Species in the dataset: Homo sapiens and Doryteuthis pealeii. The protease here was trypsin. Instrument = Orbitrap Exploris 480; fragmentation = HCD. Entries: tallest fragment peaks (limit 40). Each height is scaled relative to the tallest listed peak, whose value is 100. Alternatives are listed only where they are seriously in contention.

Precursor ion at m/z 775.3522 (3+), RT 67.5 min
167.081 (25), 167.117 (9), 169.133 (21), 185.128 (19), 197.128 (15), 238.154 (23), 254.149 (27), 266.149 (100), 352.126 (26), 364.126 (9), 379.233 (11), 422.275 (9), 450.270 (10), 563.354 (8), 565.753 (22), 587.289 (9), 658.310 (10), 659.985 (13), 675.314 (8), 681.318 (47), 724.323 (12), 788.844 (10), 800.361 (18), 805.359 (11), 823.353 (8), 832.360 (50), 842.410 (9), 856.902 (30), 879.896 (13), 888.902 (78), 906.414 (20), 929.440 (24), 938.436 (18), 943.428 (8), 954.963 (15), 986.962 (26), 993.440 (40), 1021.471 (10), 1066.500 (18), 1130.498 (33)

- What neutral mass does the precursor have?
  2323.035 Da, found by subtracting 1.00728 from the m/z and multiplying the difference by 3.

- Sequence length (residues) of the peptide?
  The peptide is 21 residues long.

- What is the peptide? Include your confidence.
  1. ALS(ph)PVLSEMSVHSTAM(ox)SHTSR, 99%

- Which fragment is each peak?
  * 888.902 = y16^2
* 832.360 = y15^2
* 993.440 = y9
* 1130.498 = y10
* 856.902 = y16-CH4SO^2
* 254.149 = b3-H3PO4
* 986.962 = y18^2
* 352.126 = b3
* 929.440 = y9-CH4SO
* 565.753 = y10^2
* 169.133 = int PV-CO
* 906.414 = y8
* 185.128 = b2
* 800.361 = y15-CH4SO^2
* 1066.500 = y10-CH4SO
* 938.436 = y17^2
* 197.128 = int PV
* 954.963 = y18-CH4SO^2
* 879.896 = y16-H2O^2
* 724.323 = y13^2
* 805.359 = y7
* 450.270 = b5-H3PO4
* 788.844 = y14^2
* 658.310 = y18^3
* 1021.471 = y19-H3PO4^2
* 842.410 = y8-CH4SO
* 364.126 = int S(ph)PV
* 587.289 = y5
* 167.117 = b2-H2O
* 563.354 = b6-H3PO4
* 823.353 = y15-H2O^2